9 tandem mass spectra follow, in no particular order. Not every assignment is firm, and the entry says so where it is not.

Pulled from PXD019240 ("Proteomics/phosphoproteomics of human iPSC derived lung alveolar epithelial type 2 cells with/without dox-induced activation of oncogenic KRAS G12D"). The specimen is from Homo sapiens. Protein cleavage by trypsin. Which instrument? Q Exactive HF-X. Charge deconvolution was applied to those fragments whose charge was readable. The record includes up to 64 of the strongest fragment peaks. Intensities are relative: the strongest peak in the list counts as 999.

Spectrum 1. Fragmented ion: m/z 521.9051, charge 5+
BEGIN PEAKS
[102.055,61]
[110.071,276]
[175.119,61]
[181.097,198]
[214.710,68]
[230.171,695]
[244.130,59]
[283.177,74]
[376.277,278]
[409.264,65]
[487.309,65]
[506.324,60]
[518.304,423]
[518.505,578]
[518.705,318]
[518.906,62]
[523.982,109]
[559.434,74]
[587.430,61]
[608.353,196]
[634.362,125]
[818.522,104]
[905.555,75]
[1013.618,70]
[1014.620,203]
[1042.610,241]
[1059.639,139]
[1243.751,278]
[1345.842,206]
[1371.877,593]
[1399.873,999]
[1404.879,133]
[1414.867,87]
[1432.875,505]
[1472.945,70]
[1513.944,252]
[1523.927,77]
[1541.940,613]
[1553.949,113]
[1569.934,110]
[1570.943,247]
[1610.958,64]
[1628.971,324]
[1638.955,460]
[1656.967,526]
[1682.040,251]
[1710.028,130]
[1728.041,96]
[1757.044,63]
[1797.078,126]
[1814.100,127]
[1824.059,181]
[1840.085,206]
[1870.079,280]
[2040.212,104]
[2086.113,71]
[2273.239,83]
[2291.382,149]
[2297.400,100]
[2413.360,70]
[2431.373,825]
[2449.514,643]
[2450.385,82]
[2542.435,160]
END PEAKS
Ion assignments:
102.055 → imm(E)
110.071 → imm(H)
230.171 → whole tag
376.277 → y1
487.309 → y2-H2O
523.982 → b8+++
559.434 → a1
587.430 → b1
634.362 → y3
1345.842 → b6
1404.879 → a7
1414.867 → b7-H2O
1432.875 → b7
1541.940 → a8
1569.934 → b8
1570.943 → b8 13C
1628.971 → a9
1638.955 → b9-H2O
1656.967 → b9
1870.079 → b11
Suggested sequence: (tmt)-K(tmt)SGQEK(tmt)SHSVNTEEK(tmt) at M+1
Confidence: fairly confident, 90%
Alternatives: -
Modifications: a TMT 6/10/11-plex tag on the N-terminus, a TMT 6/10/11-plex tag on K1, a TMT 6/10/11-plex tag on K6 and a TMT 6/10/11-plex tag on K15 | Theoretical neutral mass: 2603.4690 Da | Bond coverage: 8 of 14 | Organism: Homo sapiens

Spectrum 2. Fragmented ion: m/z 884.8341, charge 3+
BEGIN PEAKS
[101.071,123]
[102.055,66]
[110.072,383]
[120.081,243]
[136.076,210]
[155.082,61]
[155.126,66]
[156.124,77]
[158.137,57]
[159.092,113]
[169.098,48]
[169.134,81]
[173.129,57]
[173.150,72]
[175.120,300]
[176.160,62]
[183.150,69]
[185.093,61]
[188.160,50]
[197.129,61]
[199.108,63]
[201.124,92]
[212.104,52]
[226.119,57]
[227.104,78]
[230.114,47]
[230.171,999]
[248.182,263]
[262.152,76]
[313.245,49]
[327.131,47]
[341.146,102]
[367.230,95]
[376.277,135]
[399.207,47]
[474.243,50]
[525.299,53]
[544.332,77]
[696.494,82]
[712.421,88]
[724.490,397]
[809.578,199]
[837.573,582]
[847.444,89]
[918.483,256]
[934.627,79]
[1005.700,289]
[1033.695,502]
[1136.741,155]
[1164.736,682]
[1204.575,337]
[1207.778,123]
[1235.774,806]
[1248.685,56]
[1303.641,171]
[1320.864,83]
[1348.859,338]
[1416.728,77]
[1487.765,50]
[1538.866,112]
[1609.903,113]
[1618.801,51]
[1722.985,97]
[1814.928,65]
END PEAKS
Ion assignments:
101.071 → imm(Q)
110.072 → imm(H)
159.092 → imm(W)
169.134 → internal-PV-CO
173.129 → internal-IS-CO
175.120 → y1
197.129 → internal-PV
201.124 → internal-IS
212.104 → internal-TQ-H2O
230.114 → internal-TQ
230.171 → whole tag
262.152 → y2
367.230 → b1
399.207 → internal-PVMA
696.494 → a2
724.490 → b2
809.578 → a3
837.573 → b3
847.444 → y7
918.483 → y8
934.627 → b4
1005.700 → a5
1033.695 → b5
1136.741 → a6
1164.736 → b6
1204.575 → y11
1207.778 → a7
1235.774 → b7
1303.641 → y12
1320.864 → a8
1348.859 → b8
1416.728 → y13
1487.765 → y14
1618.801 → y15
1814.928 → y17
Suggested sequence: (tmt)-HK(tmt)IPVMALVGNDAGWTQISR at M+1
Confidence: confident, 99%
Alternatives: -
Modifications: a TMT 6/10/11-plex tag on the N-terminus and a TMT 6/10/11-plex tag on K2 | Theoretical neutral mass: 2650.4783 Da | Bond coverage: 13 of 19 | Organism: Homo sapiens

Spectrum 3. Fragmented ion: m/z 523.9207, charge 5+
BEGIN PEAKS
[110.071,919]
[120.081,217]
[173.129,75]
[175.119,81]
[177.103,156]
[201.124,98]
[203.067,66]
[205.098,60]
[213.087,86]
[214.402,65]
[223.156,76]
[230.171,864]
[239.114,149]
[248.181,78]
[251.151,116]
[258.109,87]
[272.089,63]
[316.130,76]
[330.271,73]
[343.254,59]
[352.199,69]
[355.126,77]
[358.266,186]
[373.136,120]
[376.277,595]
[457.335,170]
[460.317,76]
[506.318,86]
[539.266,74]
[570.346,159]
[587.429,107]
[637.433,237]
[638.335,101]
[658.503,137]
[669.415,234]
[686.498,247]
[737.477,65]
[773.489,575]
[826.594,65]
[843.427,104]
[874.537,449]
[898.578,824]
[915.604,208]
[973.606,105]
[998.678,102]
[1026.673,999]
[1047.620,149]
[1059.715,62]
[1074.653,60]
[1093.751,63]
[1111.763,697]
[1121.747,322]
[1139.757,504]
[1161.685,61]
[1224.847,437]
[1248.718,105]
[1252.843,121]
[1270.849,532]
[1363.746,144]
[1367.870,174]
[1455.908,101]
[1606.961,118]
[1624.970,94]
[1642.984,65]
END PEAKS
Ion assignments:
110.071 → imm(H)
120.081 → imm(F)
173.129 → internal-TV-CO
201.124 → internal-TV
203.067 → internal-DS
213.087 → internal-PD
223.156 → internal-HL-CO
230.171 → whole tag
239.114 → internal-TH
251.151 → internal-HL
330.271 → a1
352.199 → internal-THL
358.266 → b1
376.277 → y1
457.335 → b2
506.318 → y2-NH3
570.346 → internal-PDK(tmt)
669.415 → b4
773.489 → y4
874.537 → y5
973.606 → y6
998.678 → a5
1026.673 → b5
1074.653 → y7
1111.763 → a6
1121.747 → b6-H2O
1139.757 → b6
1161.685 → y8
1224.847 → a7
1248.718 → y9
1252.843 → b7
1363.746 → y10
1367.870 → b8
1624.970 → b11-H2O
1642.984 → b11
Suggested sequence: (tmt)-KVPDK(tmt)LLDSSTVTHLFK(tmt)
Confidence: tentative, 60%
Alternatives: K(tmt)VPDK(tmt)LLDSSTVTHLFK(tmt) (doubtful, 35%)
Organism: Homo sapiens

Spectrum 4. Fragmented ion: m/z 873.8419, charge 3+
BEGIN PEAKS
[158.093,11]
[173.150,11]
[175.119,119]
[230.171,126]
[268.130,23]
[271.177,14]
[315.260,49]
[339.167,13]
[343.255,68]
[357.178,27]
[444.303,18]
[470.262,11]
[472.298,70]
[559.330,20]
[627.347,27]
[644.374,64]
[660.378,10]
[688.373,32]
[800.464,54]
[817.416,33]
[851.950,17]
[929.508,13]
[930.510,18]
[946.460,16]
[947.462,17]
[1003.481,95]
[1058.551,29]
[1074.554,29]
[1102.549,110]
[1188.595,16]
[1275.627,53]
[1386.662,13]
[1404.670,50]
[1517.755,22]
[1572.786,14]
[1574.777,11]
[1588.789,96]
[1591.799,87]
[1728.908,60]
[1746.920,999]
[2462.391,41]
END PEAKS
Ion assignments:
158.093 → y1-NH3
175.119 → y1
230.171 → whole tag
Suggested sequence: (tmt)-K(tmt)SGQK(tmt)TVLSNVQEELDR at M+1
Confidence: tentative, 60%
Alternatives: (tmt)-K(tmt)TK(tmt)NLSSNEAISLEEIR (doubtful, 15%)

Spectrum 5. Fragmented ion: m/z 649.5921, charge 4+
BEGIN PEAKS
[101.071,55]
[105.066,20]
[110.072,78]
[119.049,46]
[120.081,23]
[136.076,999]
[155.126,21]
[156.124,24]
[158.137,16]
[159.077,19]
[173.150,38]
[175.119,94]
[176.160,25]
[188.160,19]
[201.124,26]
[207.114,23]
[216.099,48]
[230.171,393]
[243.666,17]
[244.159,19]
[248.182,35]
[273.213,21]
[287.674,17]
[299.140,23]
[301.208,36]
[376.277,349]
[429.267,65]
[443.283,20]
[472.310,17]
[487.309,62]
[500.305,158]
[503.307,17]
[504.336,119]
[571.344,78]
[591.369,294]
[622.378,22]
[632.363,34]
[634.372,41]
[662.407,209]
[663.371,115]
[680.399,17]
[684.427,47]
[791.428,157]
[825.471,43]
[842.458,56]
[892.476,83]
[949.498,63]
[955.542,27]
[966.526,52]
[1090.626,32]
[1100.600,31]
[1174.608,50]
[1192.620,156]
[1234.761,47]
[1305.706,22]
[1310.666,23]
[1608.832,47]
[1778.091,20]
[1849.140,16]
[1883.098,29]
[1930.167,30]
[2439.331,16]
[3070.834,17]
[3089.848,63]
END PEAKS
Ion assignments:
101.071 → imm(Q)
136.076 → imm(Y)
159.077 → internal-TG
201.124 → internal-IS
216.099 → internal-TN
230.171 → whole tag
244.159 → y2-NH3++
287.674 → y3-NH3++
376.277 → y1
487.309 → y2-NH3
504.336 → y2
591.369 → y3
662.407 → y4
825.471 → y5
1174.608 → b9-H2O
1192.620 → b9
1305.706 → b10
Suggested sequence: AQAYQTGK(tmt)DISTNYYASQK(tmt)
Confidence: fairly confident, 90%
Alternatives: -
Modifications: a TMT 6/10/11-plex tag on K8 and a TMT 6/10/11-plex tag on K19 | Theoretical neutral mass: 2594.3382 Da | Mass error: +0.4 ppm | Bond coverage: 7 of 18 | Organism: Homo sapiens

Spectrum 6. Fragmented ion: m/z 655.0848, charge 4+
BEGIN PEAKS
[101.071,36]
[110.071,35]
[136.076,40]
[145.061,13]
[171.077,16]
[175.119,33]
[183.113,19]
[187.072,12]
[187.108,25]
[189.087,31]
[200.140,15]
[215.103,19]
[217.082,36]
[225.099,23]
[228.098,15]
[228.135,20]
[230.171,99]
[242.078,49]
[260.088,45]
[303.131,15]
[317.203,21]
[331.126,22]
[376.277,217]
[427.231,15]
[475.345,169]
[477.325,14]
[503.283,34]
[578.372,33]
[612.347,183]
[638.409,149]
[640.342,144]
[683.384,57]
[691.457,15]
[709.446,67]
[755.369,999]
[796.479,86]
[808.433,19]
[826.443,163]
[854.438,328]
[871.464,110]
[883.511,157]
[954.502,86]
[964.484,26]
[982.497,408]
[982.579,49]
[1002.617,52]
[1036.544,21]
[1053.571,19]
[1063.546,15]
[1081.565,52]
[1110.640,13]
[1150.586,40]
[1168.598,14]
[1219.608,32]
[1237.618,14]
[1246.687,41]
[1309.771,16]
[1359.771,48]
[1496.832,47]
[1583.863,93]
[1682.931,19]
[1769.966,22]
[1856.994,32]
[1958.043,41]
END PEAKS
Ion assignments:
110.071 → imm(H)
145.061 → b2
175.119 → y1
230.171 → whole tag
242.078 → b3-H2O
260.088 → b3
303.131 → a4
331.126 → b4
1002.617 → y6
1246.687 → y8
1359.771 → y9
1496.832 → y10
1583.863 → y11
1682.931 → y12
1769.966 → y13
1856.994 → y14
1958.043 → y15
Suggested sequence: GSDALSETSSVSHIEDLEK(tmt)VER
Confidence: fairly confident, 90%
Alternatives: -
Modifications: a TMT 6/10/11-plex tag on K19 | Theoretical neutral mass: 2616.3082 Da | Mass error: +0.7 ppm | Bond coverage: 13 of 21 | Organism: Homo sapiens

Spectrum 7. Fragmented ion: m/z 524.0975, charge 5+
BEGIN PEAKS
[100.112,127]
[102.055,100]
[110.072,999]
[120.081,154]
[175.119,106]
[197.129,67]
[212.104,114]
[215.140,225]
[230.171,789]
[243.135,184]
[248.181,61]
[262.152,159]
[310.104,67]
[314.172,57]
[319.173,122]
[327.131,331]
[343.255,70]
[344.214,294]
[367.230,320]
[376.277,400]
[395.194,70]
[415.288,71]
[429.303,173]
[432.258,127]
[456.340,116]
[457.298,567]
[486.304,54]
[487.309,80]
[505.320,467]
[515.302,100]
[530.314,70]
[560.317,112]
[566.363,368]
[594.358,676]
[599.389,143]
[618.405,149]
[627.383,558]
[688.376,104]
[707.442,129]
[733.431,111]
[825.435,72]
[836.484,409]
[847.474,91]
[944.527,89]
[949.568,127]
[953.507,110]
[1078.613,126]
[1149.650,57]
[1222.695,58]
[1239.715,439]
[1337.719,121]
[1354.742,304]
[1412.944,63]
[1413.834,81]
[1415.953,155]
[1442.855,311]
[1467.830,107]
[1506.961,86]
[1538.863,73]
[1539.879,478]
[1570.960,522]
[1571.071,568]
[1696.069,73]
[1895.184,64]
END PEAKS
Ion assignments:
102.055 → imm(E)
110.072 → imm(H)
175.119 → y1
215.140 → internal-LE-CO
230.171 → whole tag
243.135 → internal-LE
314.172 → internal-LEA
319.173 → y3
344.214 → b1
415.288 → internal-GK(tmt)
429.303 → a2
432.258 → y4
457.298 → b2
530.314 → internal-N(deam)GK(tmt)
560.317 → y5
566.363 → a3
594.358 → b3
688.376 → y6
707.442 → b4
825.435 → y7
836.484 → b5
949.568 → b6
1078.613 → b7
1149.650 → b8
1222.695 → y9-NH3
1239.715 → y9
1337.719 → y10-NH3
1354.742 → y10
1467.830 → y11
1538.863 → y12
Suggested sequence: (tmt)-NLHLELEALN(deam)GK(tmt)HQQISGR
Confidence: confident, 99%
Alternatives: -
Modifications: a TMT 6/10/11-plex tag on the N-terminus, deamidation on N10 and a TMT 6/10/11-plex tag on K12 | Theoretical neutral mass: 2615.4549 Da | Mass error: -1.5 ppm | Bond coverage: 16 of 18 | Organism: Homo sapiens

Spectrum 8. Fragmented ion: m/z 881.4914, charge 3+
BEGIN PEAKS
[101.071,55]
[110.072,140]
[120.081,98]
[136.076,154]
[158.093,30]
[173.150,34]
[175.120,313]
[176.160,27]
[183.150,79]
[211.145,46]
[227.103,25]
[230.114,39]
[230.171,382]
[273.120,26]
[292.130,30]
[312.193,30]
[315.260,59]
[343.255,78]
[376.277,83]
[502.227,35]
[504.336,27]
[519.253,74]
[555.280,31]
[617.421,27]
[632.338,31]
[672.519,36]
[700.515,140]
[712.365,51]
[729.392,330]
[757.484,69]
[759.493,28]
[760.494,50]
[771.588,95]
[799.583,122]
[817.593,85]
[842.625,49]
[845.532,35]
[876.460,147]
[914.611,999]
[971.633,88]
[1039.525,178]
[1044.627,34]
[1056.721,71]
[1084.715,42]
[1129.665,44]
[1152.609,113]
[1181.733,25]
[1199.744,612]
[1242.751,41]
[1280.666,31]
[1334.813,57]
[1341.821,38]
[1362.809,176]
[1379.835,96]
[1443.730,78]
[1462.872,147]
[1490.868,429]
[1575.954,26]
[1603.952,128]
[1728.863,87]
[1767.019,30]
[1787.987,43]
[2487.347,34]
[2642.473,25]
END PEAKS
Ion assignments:
101.071 → imm(Q)
120.081 → imm(F)
136.076 → imm(Y)
158.093 → y1-NH3
175.120 → y1
183.150 → internal-PI-CO
211.145 → internal-PI
230.114 → internal-TQ
230.171 → whole tag
273.120 → y2-NH3
292.130 → internal-YQ
312.193 → internal-PIT
315.260 → a1
343.255 → b1
502.227 → y4-NH3
519.253 → y4
555.280 → internal-PITQD
632.338 → y5
672.519 → a2
700.515 → b2
712.365 → y6-NH3
729.392 → y6
771.588 → a3
799.583 → b3
876.460 → y7
914.611 → b4
971.633 → b5
1039.525 → y8
1056.721 → a6
1084.715 → b6
1152.609 → y9
1181.733 → b7-H2O
1199.744 → b7
1280.666 → y10
1334.813 → a8
1362.809 → b8
1443.730 → y11
1462.872 → a9
1490.868 → b9
1575.954 → a10
1603.952 → b10
1728.863 → y14
1767.019 → b11
2642.473 → precursor
Suggested sequence: (tmt)-IK(tmt)VN(deam)GIDYQLYFPITQDR
Confidence: confident, 99%
Alternatives: -
Modifications: a TMT 6/10/11-plex tag on the N-terminus, a TMT 6/10/11-plex tag on K2 and deamidation on N4 | Theoretical neutral mass: 2641.4521 Da | Mass error: +0.1 ppm | Bond coverage: 15 of 17 | Organism: Homo sapiens

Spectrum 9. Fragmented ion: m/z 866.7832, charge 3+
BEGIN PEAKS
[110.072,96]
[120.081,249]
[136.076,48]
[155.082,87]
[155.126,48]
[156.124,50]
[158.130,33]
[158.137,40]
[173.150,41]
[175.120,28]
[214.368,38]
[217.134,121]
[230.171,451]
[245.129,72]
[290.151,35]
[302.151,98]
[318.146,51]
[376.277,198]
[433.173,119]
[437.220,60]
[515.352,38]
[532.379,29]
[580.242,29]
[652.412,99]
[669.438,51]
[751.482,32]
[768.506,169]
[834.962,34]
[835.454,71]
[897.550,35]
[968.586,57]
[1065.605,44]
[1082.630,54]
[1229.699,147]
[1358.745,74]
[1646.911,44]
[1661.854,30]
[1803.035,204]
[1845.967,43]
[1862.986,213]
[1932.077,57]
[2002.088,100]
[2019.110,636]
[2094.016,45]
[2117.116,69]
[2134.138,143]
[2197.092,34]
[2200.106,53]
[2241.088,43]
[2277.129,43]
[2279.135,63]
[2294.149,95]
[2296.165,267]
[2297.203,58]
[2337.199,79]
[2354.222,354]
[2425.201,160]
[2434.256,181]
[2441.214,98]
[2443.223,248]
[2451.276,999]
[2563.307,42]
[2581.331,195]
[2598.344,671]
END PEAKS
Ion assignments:
110.072 → imm(H)
120.081 → imm(F)
136.076 → imm(Y)
155.082 → internal-PG
217.134 → a2
230.171 → whole tag
245.129 → b2
302.151 → b3
318.146 → internal-PGY
376.277 → y1
433.173 → internal-PGYD
515.352 → y2-NH3
532.379 → y2
580.242 → b5
652.412 → y3-NH3
669.438 → y3
751.482 → y4-NH3
768.506 → y4
897.550 → y5
968.586 → y6
1065.605 → y7-NH3
1082.630 → y7
1229.699 → y8
1358.745 → y9
1803.035 → y11
1932.077 → y12
2002.088 → y13-NH3
2019.110 → y13
2117.116 → y14-NH3
2134.138 → y14
2297.203 → y15
2337.199 → y16-NH3
2354.222 → y16
2434.256 → y17-NH3
2451.276 → y17
2598.344 → precursor
Suggested sequence: FPGYDSESK(tmt)EFNAEVHRK(tmt)
Confidence: confident, 99%
Alternatives: -
Modifications: a TMT 6/10/11-plex tag on K9 and a TMT 6/10/11-plex tag on K18 | Theoretical neutral mass: 2597.3280 Da | Mass error: -0.1 ppm | Bond coverage: 16 of 17 | Organism: Homo sapiens